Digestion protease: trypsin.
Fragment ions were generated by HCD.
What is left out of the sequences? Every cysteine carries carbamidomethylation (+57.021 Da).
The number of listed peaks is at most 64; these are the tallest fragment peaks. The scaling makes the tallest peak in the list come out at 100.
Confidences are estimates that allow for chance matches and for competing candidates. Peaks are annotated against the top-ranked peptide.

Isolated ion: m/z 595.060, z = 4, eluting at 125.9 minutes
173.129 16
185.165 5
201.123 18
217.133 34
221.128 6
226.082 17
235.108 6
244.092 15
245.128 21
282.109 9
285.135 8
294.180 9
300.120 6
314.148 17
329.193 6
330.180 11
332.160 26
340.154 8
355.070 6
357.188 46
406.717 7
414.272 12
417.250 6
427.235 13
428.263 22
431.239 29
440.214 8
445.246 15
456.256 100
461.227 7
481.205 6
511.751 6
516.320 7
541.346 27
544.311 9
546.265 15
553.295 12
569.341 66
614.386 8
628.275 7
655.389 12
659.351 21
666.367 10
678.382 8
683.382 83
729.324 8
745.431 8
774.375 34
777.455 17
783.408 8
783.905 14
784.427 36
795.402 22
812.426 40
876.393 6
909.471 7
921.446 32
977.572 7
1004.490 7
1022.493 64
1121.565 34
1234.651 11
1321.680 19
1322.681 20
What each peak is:
- 294.180: y(2)
- 431.239: y(3)
- 546.265: y(4)
- 659.351: y(5)
- 330.180: y(5)²⁺
- 774.375: y(6)
- 921.446: y(7)
- 461.227: y(7)²⁺
- 1022.493: y(8)
- 511.751: y(8)²⁺
- 1121.565: y(9)
- 1234.651: y(10)
- 1321.680: y(11)
- 783.408: y(13)²⁺
- 357.188: b(3)
- 456.256: b(4)
- 569.341: b(5)
- 683.382: b(6)
- 812.426: b(7)
- 406.717: b(7)²⁺
- 909.471: b(8)
- 1004.490: y(8)-H2O
- 795.402: b(7)-NH3
- 329.193: a(3)
- 428.263: a(4)
- 541.346: a(5)
- 655.389: a(6)
- 784.427: a(7)
- 173.129: SL-CO internal
- 201.123: SL internal
- 217.133: PF-CO internal
- 226.082: NE-H2O internal
- 235.108: FS internal
- 244.092: NE internal
- 245.128: PF internal
- 285.135: HF internal
- 314.148: PFS-H2O internal
- 332.160: PFS internal
- 445.246: PFSL internal
- 481.205: DIDH internal
- 544.311: PFSLV internal
- 1322.681: y(11) iso1
Shortlist:
1. RAEVLNEPFSLVTFDIDHFK: 0.99
Modified residues: none
Chemical formula: C110H165N27O32
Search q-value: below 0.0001
Source protein: diguanylate cyclase (B9G79_14755, A0A1Z3NB86)
Measured neutral mass: 2376.211 Da
Probable second peptide in the scan: DPSIVFAAIEK/2 at m/z 595.33, with b(3) 300.120, y(6) 678.382, y(7) 777.455, y(9) 977.572